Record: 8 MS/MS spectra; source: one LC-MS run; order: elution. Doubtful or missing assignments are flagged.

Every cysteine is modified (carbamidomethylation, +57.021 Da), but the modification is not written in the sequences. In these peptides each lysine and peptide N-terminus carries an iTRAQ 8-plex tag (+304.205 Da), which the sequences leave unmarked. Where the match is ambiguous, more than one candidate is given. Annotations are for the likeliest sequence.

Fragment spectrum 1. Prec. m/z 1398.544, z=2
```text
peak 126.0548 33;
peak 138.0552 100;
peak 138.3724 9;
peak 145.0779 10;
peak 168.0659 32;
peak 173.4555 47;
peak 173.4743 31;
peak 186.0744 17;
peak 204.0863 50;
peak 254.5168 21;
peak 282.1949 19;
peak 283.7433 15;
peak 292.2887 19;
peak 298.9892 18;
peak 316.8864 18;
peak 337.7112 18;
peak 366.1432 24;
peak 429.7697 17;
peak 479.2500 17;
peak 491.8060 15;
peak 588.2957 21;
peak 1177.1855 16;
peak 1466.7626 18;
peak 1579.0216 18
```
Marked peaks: no ion series assigned
Potential peptides: unidentified
Neutral mass: 2795.073 Da

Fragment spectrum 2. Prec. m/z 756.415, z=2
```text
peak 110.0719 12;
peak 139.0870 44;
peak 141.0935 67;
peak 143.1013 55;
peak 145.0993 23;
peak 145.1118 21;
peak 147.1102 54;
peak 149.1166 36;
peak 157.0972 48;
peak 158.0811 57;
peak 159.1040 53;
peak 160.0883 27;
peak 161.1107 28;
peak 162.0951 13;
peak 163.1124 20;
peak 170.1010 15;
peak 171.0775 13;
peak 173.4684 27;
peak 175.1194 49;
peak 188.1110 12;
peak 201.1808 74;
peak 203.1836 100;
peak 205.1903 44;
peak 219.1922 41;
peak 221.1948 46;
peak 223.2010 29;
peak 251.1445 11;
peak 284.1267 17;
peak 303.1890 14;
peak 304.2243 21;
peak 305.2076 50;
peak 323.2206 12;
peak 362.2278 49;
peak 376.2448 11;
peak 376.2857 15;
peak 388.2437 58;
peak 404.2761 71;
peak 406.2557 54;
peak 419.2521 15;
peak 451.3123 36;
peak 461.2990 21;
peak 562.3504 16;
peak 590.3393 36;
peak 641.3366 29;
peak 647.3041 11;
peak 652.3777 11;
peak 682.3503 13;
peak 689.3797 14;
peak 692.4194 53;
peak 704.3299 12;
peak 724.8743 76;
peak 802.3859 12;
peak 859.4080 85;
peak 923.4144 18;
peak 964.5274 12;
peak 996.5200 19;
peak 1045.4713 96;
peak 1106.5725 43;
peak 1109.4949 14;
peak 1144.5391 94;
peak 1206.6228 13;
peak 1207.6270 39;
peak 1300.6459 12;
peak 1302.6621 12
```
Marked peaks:
451.31 y1
692.42 y4
1106.57 y8
406.26 b1
689.38 b4
802.39 b5-H2O
305.21 cleaved tag
Potential peptides:
1. TPGEMPSGK, 65%
2. something else, 35%
Neutral mass: 1510.815 Da

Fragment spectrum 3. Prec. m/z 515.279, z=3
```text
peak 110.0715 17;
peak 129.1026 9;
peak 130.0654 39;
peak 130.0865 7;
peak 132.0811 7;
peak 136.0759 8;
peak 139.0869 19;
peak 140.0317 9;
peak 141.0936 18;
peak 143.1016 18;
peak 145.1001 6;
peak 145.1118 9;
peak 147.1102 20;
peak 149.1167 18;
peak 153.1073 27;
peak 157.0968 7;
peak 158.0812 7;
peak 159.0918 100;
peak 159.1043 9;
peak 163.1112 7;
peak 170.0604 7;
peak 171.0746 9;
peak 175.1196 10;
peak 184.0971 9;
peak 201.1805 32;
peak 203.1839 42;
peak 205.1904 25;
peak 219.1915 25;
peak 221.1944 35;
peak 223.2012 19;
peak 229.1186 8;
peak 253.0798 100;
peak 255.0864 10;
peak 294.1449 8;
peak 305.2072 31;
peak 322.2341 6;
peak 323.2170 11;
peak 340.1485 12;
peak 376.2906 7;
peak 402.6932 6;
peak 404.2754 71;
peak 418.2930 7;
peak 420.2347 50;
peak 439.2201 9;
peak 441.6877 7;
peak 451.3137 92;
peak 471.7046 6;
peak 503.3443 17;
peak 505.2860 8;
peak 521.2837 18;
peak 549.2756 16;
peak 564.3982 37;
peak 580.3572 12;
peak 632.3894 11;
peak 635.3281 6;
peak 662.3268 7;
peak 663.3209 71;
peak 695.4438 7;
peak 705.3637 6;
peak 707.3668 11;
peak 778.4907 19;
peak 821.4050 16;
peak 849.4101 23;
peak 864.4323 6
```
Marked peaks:
451.31 y1
564.40 y2
695.44 y3
420.23 b1
549.28 b2
663.32 b3
849.41 b4
521.28 a2
635.33 a3
821.41 a4
159.09 Imm-W
Potential peptides:
1. DENWMLK, 85%
2. something else, 15%
Explained intensity: 33%
Backbone bonds with an ion: 6 of 6
Neutral mass: 1542.815 Da
Residues the ladder does not order: none

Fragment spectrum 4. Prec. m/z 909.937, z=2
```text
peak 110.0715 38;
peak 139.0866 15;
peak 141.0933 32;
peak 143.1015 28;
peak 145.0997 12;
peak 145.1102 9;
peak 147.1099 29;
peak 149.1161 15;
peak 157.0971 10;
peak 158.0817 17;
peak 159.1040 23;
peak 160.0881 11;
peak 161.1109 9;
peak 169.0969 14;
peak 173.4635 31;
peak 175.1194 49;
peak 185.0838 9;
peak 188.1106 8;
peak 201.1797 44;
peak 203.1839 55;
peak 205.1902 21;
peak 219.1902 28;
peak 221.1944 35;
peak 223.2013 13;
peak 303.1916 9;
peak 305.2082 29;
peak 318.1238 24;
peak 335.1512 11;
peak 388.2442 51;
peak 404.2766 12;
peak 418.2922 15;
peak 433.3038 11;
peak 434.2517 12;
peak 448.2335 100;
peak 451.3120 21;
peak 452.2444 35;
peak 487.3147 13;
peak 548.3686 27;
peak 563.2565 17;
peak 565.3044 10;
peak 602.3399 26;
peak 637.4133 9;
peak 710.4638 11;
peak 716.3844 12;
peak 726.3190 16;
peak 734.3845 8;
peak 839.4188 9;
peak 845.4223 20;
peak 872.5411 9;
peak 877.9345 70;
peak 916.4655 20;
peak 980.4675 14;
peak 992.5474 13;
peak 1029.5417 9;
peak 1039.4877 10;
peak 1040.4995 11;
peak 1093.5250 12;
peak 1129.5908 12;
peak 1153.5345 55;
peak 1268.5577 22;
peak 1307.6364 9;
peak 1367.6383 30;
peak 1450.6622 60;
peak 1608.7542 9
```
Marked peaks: no ion series assigned
Potential peptides: no peptide assigned
Neutral mass: 1817.859 Da

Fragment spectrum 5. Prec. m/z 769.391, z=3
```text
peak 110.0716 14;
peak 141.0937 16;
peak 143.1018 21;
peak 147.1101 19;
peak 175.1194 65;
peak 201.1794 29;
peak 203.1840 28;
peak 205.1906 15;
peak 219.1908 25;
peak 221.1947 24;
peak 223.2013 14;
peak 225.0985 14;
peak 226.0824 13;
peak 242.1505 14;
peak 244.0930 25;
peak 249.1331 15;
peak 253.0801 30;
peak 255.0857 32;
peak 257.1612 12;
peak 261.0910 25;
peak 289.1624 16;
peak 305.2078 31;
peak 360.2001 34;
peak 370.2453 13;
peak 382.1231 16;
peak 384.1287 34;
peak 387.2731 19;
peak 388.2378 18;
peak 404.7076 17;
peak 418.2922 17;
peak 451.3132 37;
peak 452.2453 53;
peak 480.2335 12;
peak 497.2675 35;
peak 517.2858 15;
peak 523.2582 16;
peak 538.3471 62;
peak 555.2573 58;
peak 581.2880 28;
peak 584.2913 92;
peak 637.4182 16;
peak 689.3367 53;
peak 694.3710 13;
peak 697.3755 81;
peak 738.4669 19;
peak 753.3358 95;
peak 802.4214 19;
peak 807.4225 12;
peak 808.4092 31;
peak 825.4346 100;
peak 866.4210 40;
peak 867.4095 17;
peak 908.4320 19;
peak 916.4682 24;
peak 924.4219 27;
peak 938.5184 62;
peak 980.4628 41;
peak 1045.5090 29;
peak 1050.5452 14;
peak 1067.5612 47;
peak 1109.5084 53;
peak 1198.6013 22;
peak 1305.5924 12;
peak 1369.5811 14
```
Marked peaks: no ion series assigned
Potential peptides: unidentified
Neutral mass: 2305.151 Da

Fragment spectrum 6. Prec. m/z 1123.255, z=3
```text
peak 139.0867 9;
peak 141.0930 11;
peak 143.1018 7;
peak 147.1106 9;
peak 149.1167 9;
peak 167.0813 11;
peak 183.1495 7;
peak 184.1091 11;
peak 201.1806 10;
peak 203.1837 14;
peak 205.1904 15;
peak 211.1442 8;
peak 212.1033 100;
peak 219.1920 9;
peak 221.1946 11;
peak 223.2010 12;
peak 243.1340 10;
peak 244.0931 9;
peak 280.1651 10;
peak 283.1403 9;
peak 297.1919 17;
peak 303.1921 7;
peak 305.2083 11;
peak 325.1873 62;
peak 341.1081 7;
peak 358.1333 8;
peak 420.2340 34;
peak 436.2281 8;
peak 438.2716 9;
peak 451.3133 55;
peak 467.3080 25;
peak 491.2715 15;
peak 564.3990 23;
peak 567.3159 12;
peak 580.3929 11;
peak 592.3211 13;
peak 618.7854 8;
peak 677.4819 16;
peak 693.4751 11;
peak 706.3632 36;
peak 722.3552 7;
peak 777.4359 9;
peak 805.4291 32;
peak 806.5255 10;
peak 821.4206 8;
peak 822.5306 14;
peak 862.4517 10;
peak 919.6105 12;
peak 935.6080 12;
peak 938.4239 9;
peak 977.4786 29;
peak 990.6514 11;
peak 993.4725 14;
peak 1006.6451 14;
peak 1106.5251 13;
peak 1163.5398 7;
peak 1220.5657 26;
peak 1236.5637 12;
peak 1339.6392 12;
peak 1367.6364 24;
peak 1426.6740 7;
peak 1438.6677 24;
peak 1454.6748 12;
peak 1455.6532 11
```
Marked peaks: no ion series assigned
Potential peptides: unassigned
Neutral mass: 3366.743 Da

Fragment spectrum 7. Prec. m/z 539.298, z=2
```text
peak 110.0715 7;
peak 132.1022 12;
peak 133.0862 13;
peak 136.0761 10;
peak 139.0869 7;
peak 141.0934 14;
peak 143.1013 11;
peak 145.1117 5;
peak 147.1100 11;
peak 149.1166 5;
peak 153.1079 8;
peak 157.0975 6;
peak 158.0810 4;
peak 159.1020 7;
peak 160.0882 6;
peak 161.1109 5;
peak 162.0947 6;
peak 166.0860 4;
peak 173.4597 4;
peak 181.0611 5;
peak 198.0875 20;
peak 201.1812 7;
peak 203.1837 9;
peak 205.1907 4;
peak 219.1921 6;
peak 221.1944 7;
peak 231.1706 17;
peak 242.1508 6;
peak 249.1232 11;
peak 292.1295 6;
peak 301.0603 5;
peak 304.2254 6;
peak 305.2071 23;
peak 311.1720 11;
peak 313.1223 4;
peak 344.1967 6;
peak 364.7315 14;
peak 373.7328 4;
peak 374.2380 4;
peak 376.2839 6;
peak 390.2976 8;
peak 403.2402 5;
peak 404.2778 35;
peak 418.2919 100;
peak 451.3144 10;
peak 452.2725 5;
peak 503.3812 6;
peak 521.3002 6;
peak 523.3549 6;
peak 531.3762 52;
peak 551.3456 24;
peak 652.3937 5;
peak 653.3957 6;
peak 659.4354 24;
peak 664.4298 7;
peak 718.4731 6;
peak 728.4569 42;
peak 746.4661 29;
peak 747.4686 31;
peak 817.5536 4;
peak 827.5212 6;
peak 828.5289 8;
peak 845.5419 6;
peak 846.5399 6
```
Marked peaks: no ion series assigned
Potential peptides: no peptide assigned
Neutral mass: 1076.581 Da

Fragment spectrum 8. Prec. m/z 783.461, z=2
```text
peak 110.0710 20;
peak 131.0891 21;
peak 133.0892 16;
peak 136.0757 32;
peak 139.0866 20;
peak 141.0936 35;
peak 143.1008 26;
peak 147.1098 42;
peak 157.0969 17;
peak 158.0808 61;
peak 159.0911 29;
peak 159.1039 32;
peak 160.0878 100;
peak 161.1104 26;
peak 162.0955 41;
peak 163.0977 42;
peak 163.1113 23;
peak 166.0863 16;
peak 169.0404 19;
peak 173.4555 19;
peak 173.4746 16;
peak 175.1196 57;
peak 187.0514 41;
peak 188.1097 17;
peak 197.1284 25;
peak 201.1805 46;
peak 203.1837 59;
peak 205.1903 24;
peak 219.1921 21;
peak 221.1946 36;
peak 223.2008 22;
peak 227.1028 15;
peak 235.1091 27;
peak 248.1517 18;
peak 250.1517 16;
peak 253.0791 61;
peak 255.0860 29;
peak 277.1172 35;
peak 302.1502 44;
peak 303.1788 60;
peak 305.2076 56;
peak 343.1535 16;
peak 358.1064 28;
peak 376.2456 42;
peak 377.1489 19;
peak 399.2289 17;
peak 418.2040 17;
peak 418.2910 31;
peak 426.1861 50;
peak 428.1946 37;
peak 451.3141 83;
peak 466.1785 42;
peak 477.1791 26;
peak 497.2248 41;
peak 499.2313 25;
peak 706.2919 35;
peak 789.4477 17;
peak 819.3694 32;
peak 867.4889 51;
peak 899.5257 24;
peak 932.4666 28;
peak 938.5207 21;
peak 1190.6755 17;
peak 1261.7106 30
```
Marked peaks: no ion series assigned
Potential peptides: unassigned
Neutral mass: 1564.907 Da

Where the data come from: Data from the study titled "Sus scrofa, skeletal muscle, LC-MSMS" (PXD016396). Sample origin: Sus scrofa domesticus. The sample: run type: fraction series; strain: Duroc x Landrace x Large White crossbred; material: longissimus dorsi skeletal muscle; multiplexed diets: control (1.31% lysine), lysine deficiency (0.83% lysine), lysine rescue, pooled reference; fraction: 10. The protease here was trypsin. Fragmentation by HCD; spectra measured on Orbitrap Fusion.